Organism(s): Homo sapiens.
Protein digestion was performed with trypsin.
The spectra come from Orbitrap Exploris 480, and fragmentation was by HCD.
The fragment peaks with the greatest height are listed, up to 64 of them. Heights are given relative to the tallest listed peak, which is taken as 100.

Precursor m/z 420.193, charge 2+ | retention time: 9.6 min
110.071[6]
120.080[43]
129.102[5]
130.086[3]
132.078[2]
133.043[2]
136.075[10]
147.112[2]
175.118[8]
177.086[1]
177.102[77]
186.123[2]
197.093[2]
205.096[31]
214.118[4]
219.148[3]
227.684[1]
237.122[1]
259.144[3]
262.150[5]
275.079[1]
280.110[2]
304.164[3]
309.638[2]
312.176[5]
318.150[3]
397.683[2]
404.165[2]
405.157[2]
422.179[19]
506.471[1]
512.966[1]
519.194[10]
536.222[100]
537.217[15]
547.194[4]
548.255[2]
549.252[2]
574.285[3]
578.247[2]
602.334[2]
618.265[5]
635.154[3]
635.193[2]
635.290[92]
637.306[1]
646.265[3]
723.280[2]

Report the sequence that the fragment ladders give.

For the precursor at m/z 420.193 in charge state 2+, the neutral mass is 838.371 Da.

y ladder (C-terminus first), start = water + proton (19.018):
y1 175.118: +156.100 = R
y2 262.150: +87.032 = S
y3 422.179: +160.029 = C(+57.02)
y4 536.222: +114.043 = N
y5 635.290: +99.068 = V
Last y -> MH+ (whole peptide): 204.09 = a gap that fits F + G (order open)

b series | from N-terminus | start H+ (1.007):
b2 205.096: +204.089 = a gap that fits F + G (order open)
b3 304.164: +99.068 = V

Result: <204.089>VNC(+57.02)SR, incomplete where a mass is shown.

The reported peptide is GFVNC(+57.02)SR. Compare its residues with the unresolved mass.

204.089: GF, 204.090 by calculation
Whole peptide: calculated 838.376 Da, measured 838.371.

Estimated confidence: very strong, 99%
Identified fragments: {"120.080": "imm F", "133.043": "imm C(cam)", "175.118": "y1", "177.102": "a2", "186.123": "internal VN-CO", "205.096": "b2", "214.118": "internal VN", "262.150": "y2", "275.079": "internal NC(+57.02)", "304.164": "b3", "309.638": "y5-NH3^2", "318.150": "y5^2", "404.165": "y3-H2O", "405.157": "y3-NH3", "422.179": "y3", "519.194": "y4-NH3", "536.222": "y4", "618.265": "y5-NH3", "635.290": "y5"}